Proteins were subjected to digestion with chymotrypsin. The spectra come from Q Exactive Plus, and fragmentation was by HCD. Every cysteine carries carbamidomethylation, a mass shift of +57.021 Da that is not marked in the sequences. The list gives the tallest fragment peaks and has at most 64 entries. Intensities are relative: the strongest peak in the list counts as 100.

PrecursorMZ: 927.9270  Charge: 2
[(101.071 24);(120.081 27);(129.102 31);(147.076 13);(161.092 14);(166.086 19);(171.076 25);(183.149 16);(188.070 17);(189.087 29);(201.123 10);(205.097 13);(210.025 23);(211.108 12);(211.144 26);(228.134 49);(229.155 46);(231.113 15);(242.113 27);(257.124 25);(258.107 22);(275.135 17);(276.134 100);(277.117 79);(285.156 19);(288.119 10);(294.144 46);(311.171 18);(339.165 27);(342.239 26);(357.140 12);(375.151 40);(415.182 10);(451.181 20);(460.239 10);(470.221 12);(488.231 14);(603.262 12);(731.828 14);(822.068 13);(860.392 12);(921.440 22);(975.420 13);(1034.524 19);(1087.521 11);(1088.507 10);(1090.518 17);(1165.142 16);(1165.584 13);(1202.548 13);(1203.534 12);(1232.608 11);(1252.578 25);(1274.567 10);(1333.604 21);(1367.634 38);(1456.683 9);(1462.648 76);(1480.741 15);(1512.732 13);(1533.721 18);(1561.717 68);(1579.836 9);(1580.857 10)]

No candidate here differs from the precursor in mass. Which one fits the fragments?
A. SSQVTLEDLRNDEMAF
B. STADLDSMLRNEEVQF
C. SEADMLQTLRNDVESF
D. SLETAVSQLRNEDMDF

Option: B; peptide: STADLDSMLRNEEVQF. Matched b and y ions stand at 2 for A, 14 for B, 2 for C and 2 for D.

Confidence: high
Assignments:
mz,ion
101.071,immonium Q
120.081,immonium F
161.092,a2+
166.086,y1+
171.076,b2-H2O+
189.087,b2+
228.134,VQ internal
242.113,b3-H2O+
276.134,y2-H2O+
277.117,y2-NH3+
288.119,TAD internal
294.144,y2+
357.140,b4-H2O+
375.151,b4+
415.182,ADLD internal
460.239,a5+
470.221,b5-H2O+
488.231,b5+
603.262,b6+
731.828,b13++
921.440,y7+
1034.524,y8+
1090.518,b10+
1333.604,b12+
1367.634,y11+
1462.648,b13+
1533.721,a14+
1561.717,b14+